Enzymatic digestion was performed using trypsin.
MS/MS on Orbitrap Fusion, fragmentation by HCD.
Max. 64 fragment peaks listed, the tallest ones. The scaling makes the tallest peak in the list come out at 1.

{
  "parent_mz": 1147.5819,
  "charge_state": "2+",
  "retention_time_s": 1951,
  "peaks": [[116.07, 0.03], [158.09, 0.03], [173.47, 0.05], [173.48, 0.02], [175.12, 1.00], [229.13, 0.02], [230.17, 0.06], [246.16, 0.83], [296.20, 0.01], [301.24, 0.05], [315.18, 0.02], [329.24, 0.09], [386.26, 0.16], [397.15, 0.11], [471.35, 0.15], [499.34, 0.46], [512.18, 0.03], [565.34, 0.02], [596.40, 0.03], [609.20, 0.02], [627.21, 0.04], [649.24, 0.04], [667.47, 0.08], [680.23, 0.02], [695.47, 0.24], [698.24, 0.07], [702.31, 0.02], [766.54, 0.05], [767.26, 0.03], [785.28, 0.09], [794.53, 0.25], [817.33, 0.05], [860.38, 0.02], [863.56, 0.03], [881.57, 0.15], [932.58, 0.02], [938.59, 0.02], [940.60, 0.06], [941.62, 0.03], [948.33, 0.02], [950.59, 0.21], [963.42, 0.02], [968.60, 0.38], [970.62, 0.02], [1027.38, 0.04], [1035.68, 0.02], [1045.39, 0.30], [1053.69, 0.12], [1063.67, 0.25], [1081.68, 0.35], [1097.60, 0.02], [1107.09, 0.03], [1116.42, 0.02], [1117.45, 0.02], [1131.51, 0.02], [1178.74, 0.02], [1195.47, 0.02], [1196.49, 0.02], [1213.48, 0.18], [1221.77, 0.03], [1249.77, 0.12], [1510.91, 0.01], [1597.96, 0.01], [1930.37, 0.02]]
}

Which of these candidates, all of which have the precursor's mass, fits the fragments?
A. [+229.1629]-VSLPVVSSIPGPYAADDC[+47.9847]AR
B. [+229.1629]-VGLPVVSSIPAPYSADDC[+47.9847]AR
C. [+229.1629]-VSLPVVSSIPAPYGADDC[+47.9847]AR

B
In terms of matched b and y ions, the counts are 7 for A, 22 for B and 7 for C.

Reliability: 90%
Labelled peaks:
175.12,y1
246.16,y2
397.15,y3
512.18,y4
627.21,y5
698.24,y6
785.28,y7
948.33,y8
1045.39,y9
1116.42,y10
1213.48,y11
329.24,b1
386.26,b2
499.34,b3
596.40,b4
695.47,b5
794.53,b6
881.57,b7
968.60,b8
1081.68,b9
1178.74,b10
1249.77,b11
158.09,y1-NH3
229.13,y2-NH3
609.20,y5-H2O
680.23,y6-H2O
767.26,y7-H2O
1027.38,y9-H2O
1195.47,y11-H2O
863.56,b7-H2O
950.59,b8-H2O
1063.67,b9-H2O
301.24,a1
471.35,a3
667.47,a5
766.54,a6
940.60,a8
1053.69,a9
1221.77,a11
296.20,internal-PVV
649.24,internal-PYSADD
230.17,whole tag